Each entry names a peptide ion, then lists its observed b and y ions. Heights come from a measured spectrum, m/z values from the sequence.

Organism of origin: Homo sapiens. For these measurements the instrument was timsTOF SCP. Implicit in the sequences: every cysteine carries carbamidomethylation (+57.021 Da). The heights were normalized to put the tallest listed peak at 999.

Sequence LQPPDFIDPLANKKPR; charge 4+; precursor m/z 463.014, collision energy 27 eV
* m/z:242.150 abundance:999 label:b2
* m/z:272.172 abundance:442 label:y2
* m/z:321.706 abundance:557 label:y5++
* m/z:357.224 abundance:761 label:y6++
* m/z:400.267 abundance:475 label:y3
* m/z:436.255 abundance:377 label:b4
* m/z:462.293 abundance:598 label:y8++
* m/z:519.806 abundance:491 label:y9++
* m/z:528.362 abundance:385 label:y4
* m/z:642.405 abundance:573 label:y5
* m/z:698.351 abundance:205 label:b6
* m/z:713.442 abundance:450 label:y6
* m/z:826.526 abundance:188 label:y7
* m/z:923.578 abundance:287 label:y8

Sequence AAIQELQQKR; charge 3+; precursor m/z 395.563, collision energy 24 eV
* m/z:280.169 abundance:840 label:y4++
* m/z:303.214 abundance:812 label:y2
* m/z:384.224 abundance:532 label:b4
* m/z:401.233 abundance:999 label:y6++
* m/z:431.272 abundance:588 label:y3
* m/z:465.262 abundance:476 label:y7++
* m/z:521.804 abundance:168 label:y8++
* m/z:557.322 abundance:644 label:y9++
* m/z:559.331 abundance:392 label:y4
* m/z:672.415 abundance:560 label:y5
* m/z:801.458 abundance:765 label:y6
* m/z:882.468 abundance:747 label:b8
* m/z:929.516 abundance:233 label:y7

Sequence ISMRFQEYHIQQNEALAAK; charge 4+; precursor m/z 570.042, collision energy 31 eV
* m/z:218.150 abundance:999 label:y2
* m/z:289.187 abundance:540 label:y3
* m/z:382.200 abundance:606 label:b6++
* m/z:402.271 abundance:475 label:y4
* m/z:473.308 abundance:802 label:y5
* m/z:486.759 abundance:524 label:y9++
* m/z:488.265 abundance:254 label:b4
* m/z:596.782 abundance:549 label:b9++
* m/z:602.351 abundance:401 label:y6
* m/z:611.831 abundance:442 label:y11++
* m/z:693.362 abundance:819 label:y12++
* m/z:716.394 abundance:385 label:y7
* m/z:717.353 abundance:319 label:b11++
* m/z:781.383 abundance:401 label:b12++
* m/z:838.404 abundance:319 label:b13++
* m/z:844.452 abundance:442 label:y8
* m/z:892.435 abundance:565 label:b7
* m/z:972.511 abundance:483 label:y9
* m/z:1030.505 abundance:172 label:b17++

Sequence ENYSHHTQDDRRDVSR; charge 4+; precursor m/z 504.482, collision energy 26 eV
* m/z:361.219 abundance:280 label:y3
* m/z:394.728 abundance:999 label:y6++
* m/z:407.156 abundance:395 label:b3
* m/z:452.241 abundance:402 label:y7++
* m/z:476.246 abundance:316 label:y4
* m/z:631.247 abundance:381 label:b5

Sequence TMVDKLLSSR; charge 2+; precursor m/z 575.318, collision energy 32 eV
* m/z:233.095 abundance:592 label:b2
* m/z:262.151 abundance:453 label:y2
* m/z:332.164 abundance:400 label:b3
* m/z:349.183 abundance:792 label:y3
* m/z:447.191 abundance:85 label:b4
* m/z:462.267 abundance:384 label:y4
* m/z:575.286 abundance:991 label:b5
* m/z:575.351 abundance:999 label:y5
* m/z:688.370 abundance:377 label:b6
* m/z:703.446 abundance:661 label:y6
* m/z:801.454 abundance:377 label:b7
* m/z:818.473 abundance:492 label:y7
* m/z:917.541 abundance:476 label:y8

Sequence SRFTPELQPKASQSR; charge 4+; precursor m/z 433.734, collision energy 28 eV
* m/z:244.140 abundance:654 label:b2
* m/z:262.151 abundance:383 label:y2
* m/z:387.217 abundance:471 label:y7++
* m/z:391.209 abundance:396 label:b3
* m/z:477.242 abundance:999 label:y4
* m/z:492.257 abundance:666 label:b4
* m/z:548.279 abundance:396 label:y5
* m/z:589.309 abundance:258 label:b5
* m/z:620.836 abundance:195 label:y11++
* m/z:676.374 abundance:75 label:y6
* m/z:718.352 abundance:478 label:b6
* m/z:744.894 abundance:138 label:y13++
* m/z:773.426 abundance:603 label:y7
* m/z:901.485 abundance:182 label:y8
* m/z:959.495 abundance:126 label:b8

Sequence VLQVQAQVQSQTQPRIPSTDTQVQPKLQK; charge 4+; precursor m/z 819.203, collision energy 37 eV
* m/z:275.171 abundance:627 label:y2
* m/z:341.218 abundance:999 label:b3
* m/z:388.255 abundance:372 label:y3
* m/z:440.287 abundance:488 label:b4
* m/z:516.350 abundance:395 label:y4
* m/z:535.322 abundance:790 label:y9++
* m/z:568.345 abundance:418 label:b5
* m/z:613.403 abundance:496 label:y5
* m/z:639.382 abundance:271 label:b6
* m/z:643.359 abundance:147 label:y11++
* m/z:741.462 abundance:85 label:y6
* m/z:767.441 abundance:395 label:b7
* m/z:840.530 abundance:209 label:y7
* m/z:866.509 abundance:256 label:b8
* m/z:982.550 abundance:736 label:y17++
* m/z:1033.074 abundance:349 label:y18++

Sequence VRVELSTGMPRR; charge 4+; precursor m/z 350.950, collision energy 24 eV
* m/z:256.177 abundance:927 label:b2
* m/z:308.671 abundance:999 label:y5++
* m/z:355.245 abundance:819 label:b3
* m/z:359.195 abundance:806 label:y6++
* m/z:402.711 abundance:746 label:y7++
* m/z:459.253 abundance:939 label:y8++
* m/z:484.288 abundance:614 label:b4
* m/z:616.335 abundance:445 label:y5

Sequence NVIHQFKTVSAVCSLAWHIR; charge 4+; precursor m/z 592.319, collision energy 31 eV
* m/z:288.203 abundance:553 label:y2
* m/z:306.174 abundance:735 label:y4++
* m/z:327.203 abundance:239 label:b3
* m/z:425.262 abundance:487 label:y3
* m/z:484.769 abundance:239 label:b8++
* m/z:521.766 abundance:850 label:y8++
* m/z:592.320 abundance:83 label:b5
* m/z:611.341 abundance:999 label:y4
* m/z:650.335 abundance:165 label:y11++
* m/z:662.872 abundance:272 label:b12++
* m/z:682.378 abundance:660 label:y5
* m/z:699.869 abundance:371 label:y12++
* m/z:739.389 abundance:289 label:b6
* m/z:742.888 abundance:330 label:b13++
* m/z:750.393 abundance:966 label:y13++
* m/z:795.462 abundance:537 label:y6
* m/z:867.484 abundance:850 label:b7
* m/z:882.494 abundance:487 label:y7
* m/z:1042.525 abundance:462 label:y8

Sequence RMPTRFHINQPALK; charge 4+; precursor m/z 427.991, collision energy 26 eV
* m/z:214.647 abundance:724 label:y4++
* m/z:260.197 abundance:205 label:y2
* m/z:321.679 abundance:354 label:b5++
* m/z:331.234 abundance:496 label:y3
* m/z:385.202 abundance:197 label:b3
* m/z:428.287 abundance:401 label:y4
* m/z:463.743 abundance:999 label:b7++
* m/z:486.249 abundance:205 label:b4
* m/z:520.285 abundance:590 label:b8++
* m/z:577.306 abundance:566 label:b9++
* m/z:670.388 abundance:362 label:y6
* m/z:725.380 abundance:157 label:b12++

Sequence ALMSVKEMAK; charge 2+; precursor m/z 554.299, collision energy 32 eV
* m/z:316.169 abundance:408 label:b3
* m/z:349.190 abundance:469 label:y3
* m/z:403.201 abundance:296 label:b4
* m/z:478.233 abundance:377 label:y4
* m/z:502.269 abundance:887 label:b5
* m/z:606.328 abundance:877 label:y5
* m/z:705.396 abundance:275 label:y6
* m/z:759.407 abundance:194 label:b7
* m/z:792.428 abundance:785 label:y7
* m/z:890.447 abundance:235 label:b8
* m/z:923.469 abundance:999 label:y8

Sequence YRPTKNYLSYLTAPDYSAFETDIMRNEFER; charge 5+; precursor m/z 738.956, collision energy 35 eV
* m/z:226.119 abundance:259 label:y3++
* m/z:304.162 abundance:570 label:y2
* m/z:320.172 abundance:254 label:b2
* m/z:451.230 abundance:517 label:y3
* m/z:462.240 abundance:609 label:b7++
* m/z:491.232 abundance:254 label:y7++
* m/z:518.272 abundance:280 label:b4
* m/z:518.782 abundance:276 label:b8++
* m/z:547.774 abundance:272 label:y8++
* m/z:562.298 abundance:337 label:b9++
* m/z:580.273 abundance:145 label:y4
* m/z:605.288 abundance:622 label:y9++
* m/z:643.830 abundance:478 label:b10++
* m/z:646.367 abundance:237 label:b5
* m/z:655.812 abundance:929 label:y10++
* m/z:694.315 abundance:263 label:y5
* m/z:700.372 abundance:39 label:b11++
* m/z:720.333 abundance:596 label:y11++
* m/z:750.896 abundance:342 label:b12++
* m/z:760.410 abundance:44 label:b6
* m/z:786.414 abundance:202 label:b13++
* m/z:793.867 abundance:999 label:y12++
* m/z:829.386 abundance:579 label:y13++
* m/z:850.417 abundance:333 label:y6
* m/z:872.902 abundance:635 label:y14++
* m/z:892.454 abundance:272 label:b15++
* m/z:923.473 abundance:140 label:b7
* m/z:973.986 abundance:188 label:b16++
* m/z:981.457 abundance:210 label:y7
* m/z:1011.947 abundance:355 label:y16++
* m/z:1017.502 abundance:149 label:b17++
* m/z:1036.557 abundance:508 label:b8
* m/z:1060.473 abundance:259 label:y17++
* m/z:1094.541 abundance:39 label:y8
* m/z:1123.589 abundance:153 label:b9
* m/z:1209.568 abundance:237 label:y9

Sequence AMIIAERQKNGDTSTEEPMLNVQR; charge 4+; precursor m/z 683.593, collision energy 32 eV
* m/z:303.178 abundance:272 label:y2
* m/z:315.190 abundance:497 label:y5++
* m/z:316.169 abundance:377 label:b3
* m/z:402.246 abundance:612 label:y3
* m/z:429.237 abundance:601 label:y7++
* m/z:429.253 abundance:225 label:b4
* m/z:457.250 abundance:173 label:b8++
* m/z:493.758 abundance:392 label:y8++
* m/z:516.289 abundance:335 label:y4
* m/z:629.333 abundance:241 label:b6
* m/z:629.373 abundance:999 label:y5
* m/z:664.343 abundance:382 label:b12++
* m/z:758.383 abundance:350 label:b14++
* m/z:760.413 abundance:596 label:y6
* m/z:785.434 abundance:120 label:b7
* m/z:808.907 abundance:523 label:b15++
* m/z:857.466 abundance:282 label:y7
* m/z:873.428 abundance:628 label:b16++
* m/z:913.492 abundance:141 label:b8
* m/z:937.949 abundance:549 label:b17++
* m/z:986.476 abundance:115 label:b18++
* m/z:1051.996 abundance:235 label:b19++
* m/z:1155.630 abundance:47 label:b10